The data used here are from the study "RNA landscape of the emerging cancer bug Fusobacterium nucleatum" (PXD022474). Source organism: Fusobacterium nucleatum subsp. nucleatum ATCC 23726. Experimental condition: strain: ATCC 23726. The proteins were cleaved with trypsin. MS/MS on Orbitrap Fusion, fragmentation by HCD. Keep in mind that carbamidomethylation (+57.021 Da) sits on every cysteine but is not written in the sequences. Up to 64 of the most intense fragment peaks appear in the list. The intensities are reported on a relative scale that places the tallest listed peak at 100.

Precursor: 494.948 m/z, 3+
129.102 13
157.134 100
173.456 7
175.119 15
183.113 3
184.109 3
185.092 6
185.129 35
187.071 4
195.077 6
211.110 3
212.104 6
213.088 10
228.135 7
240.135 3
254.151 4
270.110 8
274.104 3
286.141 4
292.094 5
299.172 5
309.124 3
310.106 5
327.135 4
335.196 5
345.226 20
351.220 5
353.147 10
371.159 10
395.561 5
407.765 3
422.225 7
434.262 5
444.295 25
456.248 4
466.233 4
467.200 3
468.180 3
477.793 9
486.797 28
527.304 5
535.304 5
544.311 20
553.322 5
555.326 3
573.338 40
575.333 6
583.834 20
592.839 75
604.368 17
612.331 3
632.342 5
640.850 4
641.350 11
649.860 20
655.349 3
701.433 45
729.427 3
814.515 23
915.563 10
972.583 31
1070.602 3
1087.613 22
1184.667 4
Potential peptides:
- ALNPN(deam)GTIKEVGIR: secure, 99%
Modifications: deamidation on N5
Chemical formula: C64H111N19O21
Calculated mass: 1481.8202 Da
Matched intensity: 81%
Protein: UDP-N-acetylglucosamine 4,6-dehydratase (pseB, D5RFG3)
Protein's organism: Fusobacterium nucleatum
Neutral mass: 1481.822 Da
Stretches of unproven order: A1-L2, G12-I13
Fragment assignments:
* 157.13 = a2
* 592.84 = y11(2+)
* 701.43 = y6
* 573.34 = y5
* 185.13 = b2
* 972.58 = y9
* 486.80 = y9(2+)
* 444.30 = y4
* 814.52 = y7
* 1087.61 = y10
* 583.83 = y11-H2O(2+)
* 345.23 = y3
* 649.86 = y12(2+)
* 544.31 = y10(2+)
* 175.12 = y1
* 641.35 = y12-NH3(2+)
* 371.16 = internal PN(deam)GT
* 915.56 = y8
* 213.09 = internal PN(deam)
* 477.79 = y9-H2O(2+)
* 270.11 = internal PN(deam)G
* 228.14 = internal LN
* 212.10 = internal NP
* 185.09 = internal PN(deam)-CO
* 351.22 = y6(2+)
* 395.56 = y11(3+)
* 299.17 = b3
* 535.30 = y10-H2O(2+)
* 640.85 = y12-H2O(2+)
* 286.14 = internal EVG
* 1184.67 = y11
* 184.11 = internal NP-CO
* 274.10 = internal N(deam)GT
* 555.33 = y5-H2O
* 407.77 = y7(2+)